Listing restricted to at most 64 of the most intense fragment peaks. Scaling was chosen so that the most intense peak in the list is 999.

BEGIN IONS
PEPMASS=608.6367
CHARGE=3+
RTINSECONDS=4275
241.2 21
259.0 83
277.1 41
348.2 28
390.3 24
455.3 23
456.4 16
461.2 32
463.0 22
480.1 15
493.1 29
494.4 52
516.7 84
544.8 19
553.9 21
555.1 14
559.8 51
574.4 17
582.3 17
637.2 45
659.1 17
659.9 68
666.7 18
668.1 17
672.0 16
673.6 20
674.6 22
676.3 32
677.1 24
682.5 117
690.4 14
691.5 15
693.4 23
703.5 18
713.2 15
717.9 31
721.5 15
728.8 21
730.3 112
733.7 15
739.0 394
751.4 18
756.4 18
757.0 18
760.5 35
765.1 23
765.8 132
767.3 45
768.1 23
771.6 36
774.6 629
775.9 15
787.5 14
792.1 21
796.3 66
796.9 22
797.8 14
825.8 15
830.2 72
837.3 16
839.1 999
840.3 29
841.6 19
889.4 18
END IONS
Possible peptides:
#1 AAFRNVKSISEC(+57.02)LAEE	0.99
Modifications: carbamidomethylation on C12; Precursor mass error: -0.0 ppm; Matched intensity: 68%; Backbone bonds with an ion: 5 of 15; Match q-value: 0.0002; Order not shown by the fragments: A1-I9, S10-C12
Ions assigned:
  259.0 y(2)-H2O+
  277.1 y(2)+
  348.2 y(3)+
  461.2 y(4)+
  494.4 b(9)++
  516.7 b(14)+++
  682.5 b(12)++
  730.3 b(13)-H2O++ or b(13)-NH3++
  739.0 b(13)++
  765.8 b(14)-H2O++ or b(14)-NH3++
  774.6 b(14)++
  839.1 b(15)++

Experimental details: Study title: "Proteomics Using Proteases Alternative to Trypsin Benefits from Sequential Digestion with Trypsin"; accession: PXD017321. Sample from Schizosaccharomyces pombe OY26. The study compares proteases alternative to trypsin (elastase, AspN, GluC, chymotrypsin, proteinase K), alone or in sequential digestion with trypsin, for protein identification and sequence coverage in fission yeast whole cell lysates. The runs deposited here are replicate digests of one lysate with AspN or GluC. The sample: strain: oy26; material: whole cell lysate; extract: in-gel digest with GluC. Protease used: Glu-C. Acquired on LTQ Orbitrap Elite with CID. Low-resolution MS/MS; allow 0.5 m/z on fragment masses.